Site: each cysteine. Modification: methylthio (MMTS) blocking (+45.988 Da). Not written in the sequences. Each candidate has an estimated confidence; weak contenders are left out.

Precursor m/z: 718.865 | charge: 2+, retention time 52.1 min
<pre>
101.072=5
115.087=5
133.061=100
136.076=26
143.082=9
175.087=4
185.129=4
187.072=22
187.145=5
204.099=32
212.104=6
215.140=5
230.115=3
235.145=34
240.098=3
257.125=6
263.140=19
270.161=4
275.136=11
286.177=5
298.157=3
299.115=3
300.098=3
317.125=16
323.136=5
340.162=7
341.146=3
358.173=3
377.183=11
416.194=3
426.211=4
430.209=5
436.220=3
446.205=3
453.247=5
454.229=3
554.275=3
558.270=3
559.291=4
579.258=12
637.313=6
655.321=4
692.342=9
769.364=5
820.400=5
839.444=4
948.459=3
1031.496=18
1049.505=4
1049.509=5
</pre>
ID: YVNW(ox)IQQTIAAN, 0.90
PTMs: oxidation on W4; Theoretical neutral mass: 1435.7096 Da; Share of listed intensity explained: 84%; Backbone bonds with an ion: 10 of 11; Observed mass: 1435.715 Da
Peak labels: 101.072 -> Q immonium | 115.087 -> int(AA-28) | 133.061 -> y1 | 136.076 -> Y immonium | 143.082 -> int(AA) | 185.129 -> int(IA) | 187.072 -> y2-17 | 187.145 -> int(TI-28) | 204.099 -> y2 | 212.104 -> int(QT-18) | 215.140 -> int(TI) | 230.115 -> int(QT) | 235.145 -> a2 | 257.125 -> y3-18 | 263.140 -> b2 | 275.136 -> y3 | 286.177 -> int(TIA) | 317.125 -> int(NW(ox)) | 340.162 -> int(QQT-18) | 358.173 -> int(QQT) | 377.183 -> b3 | 416.194 -> int(VNW(ox)) | 430.209 -> int(NW(ox)I) | 558.270 -> int(NW(ox)IQ) | 579.258 -> b4 | 692.342 -> b5 | 820.400 -> b6 | 948.459 -> b7 | 1031.496 -> b8-18 | 1049.505 -> b8

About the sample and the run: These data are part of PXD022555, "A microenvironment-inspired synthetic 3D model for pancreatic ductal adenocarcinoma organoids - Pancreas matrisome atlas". Sample species: Mus musculus. The sample: strain: C57BL/6; material: pancreas; health: normal; extract: extracellular matrix proteins. Peptides were produced with trypsin as the protease. Analysis was carried out on Q Exactive HF-X.